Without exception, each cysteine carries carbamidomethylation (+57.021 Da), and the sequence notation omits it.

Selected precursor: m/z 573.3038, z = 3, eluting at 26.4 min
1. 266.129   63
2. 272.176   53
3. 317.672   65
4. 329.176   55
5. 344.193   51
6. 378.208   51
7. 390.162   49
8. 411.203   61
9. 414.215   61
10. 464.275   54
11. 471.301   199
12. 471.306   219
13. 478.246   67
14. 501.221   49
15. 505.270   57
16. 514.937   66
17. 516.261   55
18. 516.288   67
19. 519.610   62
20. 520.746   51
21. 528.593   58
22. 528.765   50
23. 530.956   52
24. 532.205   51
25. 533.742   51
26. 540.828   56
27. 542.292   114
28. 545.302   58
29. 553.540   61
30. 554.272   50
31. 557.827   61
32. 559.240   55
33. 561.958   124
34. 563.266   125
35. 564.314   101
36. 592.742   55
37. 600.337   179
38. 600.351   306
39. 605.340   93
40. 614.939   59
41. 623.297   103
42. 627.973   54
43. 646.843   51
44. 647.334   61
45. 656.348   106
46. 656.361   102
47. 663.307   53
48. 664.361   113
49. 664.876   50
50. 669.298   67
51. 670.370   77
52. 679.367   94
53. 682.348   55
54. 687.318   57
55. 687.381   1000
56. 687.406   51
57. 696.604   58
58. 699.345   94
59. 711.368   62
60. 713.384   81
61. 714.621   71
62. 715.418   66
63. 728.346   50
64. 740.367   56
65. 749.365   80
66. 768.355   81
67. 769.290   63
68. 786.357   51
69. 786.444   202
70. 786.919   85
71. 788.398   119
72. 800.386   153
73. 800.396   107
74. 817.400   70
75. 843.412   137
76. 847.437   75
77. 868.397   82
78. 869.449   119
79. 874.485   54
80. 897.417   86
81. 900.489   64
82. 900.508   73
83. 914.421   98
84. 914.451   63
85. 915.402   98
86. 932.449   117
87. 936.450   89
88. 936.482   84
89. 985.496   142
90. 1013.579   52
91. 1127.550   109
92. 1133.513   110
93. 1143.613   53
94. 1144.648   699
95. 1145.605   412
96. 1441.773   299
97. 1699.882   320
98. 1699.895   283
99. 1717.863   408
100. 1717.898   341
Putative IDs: {"EFNGKELNVSEAKPR": "99%"}
Mods: none
Precursor error: +5.9 ppm
Explained intensity: 25%
Backbone bonds with an ion: 9 of 14
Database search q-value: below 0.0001
Source protein: RNA-binding protein (D1631_10345, A0A3M7TI25)
Protein's organism: Chryseobacterium nematophagum
Neutral mass: 1716.890 Da
Stretches of unproven order: E1-F2, G4-E6, A12-K13, P14-R15
Interpreted peaks: 687.38 is y(6), 600.35 is y(5), 1441.77 is y(13), 786.44 is y(7), 471.30 is y(4), 932.45 is b(8), 664.36 is y(12)^2, 800.40 is b(7)-H2O, 900.49 is y(8), 914.45 is b(8)-H2O, 687.32 is b(6)-H2O, 559.24 is b(5)-NH3, 516.26 is b(9)^2, 272.18 is y(2), 1013.58 is y(9), 344.19 is y(6)^2

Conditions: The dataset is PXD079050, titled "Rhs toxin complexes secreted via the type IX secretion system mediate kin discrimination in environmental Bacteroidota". The origin of the sample is Chryseobacterium nematophagum. The study asks how Rhs toxin complexes (RtnA, RtnB, RtnC) of Chryseobacterium nematophagum are secreted and whether secretion depends on the type IX secretion system. Culture supernatant proteins (secretomes) from wild type and a T9SS mutant were compared by label-free proteomics, three replicates each. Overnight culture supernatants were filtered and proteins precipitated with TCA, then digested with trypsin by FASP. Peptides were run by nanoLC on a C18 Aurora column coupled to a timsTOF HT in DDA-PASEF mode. Sample conditions: material: culture supernatant (secreted proteins); genotype: wild type; time: overnight culture; extract: TCA precipitation. Protease used: trypsin. Instrument for these spectra: timsTOF HT.